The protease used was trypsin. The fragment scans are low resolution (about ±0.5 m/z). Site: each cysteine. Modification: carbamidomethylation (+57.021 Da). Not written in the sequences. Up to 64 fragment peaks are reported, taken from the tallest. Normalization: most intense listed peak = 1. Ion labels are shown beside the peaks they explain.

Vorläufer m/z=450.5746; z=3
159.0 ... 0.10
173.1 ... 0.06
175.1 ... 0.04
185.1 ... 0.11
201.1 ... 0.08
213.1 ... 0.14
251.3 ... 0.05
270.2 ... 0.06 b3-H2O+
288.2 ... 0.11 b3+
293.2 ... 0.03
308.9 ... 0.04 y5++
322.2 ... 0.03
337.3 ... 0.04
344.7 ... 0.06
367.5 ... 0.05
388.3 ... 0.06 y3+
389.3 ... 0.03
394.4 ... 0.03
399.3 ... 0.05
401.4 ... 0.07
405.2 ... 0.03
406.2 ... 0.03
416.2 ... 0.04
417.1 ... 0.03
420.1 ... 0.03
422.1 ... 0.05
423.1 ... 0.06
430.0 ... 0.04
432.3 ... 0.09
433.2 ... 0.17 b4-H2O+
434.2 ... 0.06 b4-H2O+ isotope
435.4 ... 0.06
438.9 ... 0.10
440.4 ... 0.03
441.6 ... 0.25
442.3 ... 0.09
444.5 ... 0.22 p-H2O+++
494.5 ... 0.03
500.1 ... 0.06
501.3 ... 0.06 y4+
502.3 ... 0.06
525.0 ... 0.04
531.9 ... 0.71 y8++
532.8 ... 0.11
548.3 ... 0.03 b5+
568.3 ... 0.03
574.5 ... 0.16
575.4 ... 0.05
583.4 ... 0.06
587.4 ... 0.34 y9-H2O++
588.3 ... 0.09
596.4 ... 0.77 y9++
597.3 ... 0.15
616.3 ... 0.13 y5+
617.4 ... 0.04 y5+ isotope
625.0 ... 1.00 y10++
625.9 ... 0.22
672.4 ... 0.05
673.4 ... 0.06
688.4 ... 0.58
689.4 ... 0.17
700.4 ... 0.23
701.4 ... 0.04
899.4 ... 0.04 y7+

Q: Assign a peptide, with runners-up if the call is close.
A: TGEYPWDIIKK
Certainty: confident

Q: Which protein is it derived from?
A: Medium-chain specific acyl-CoA dehydrogenase, mitochondrial (A0A8W8KTG8), residues 66 to 76.

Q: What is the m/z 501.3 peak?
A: m/z 501.3, ion y4+, the last 4 residues (IIKK), charge 1+.

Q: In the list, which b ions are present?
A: b3 and b5.

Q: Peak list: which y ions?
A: y3, y4, y5, y7, y8, y9 and y10.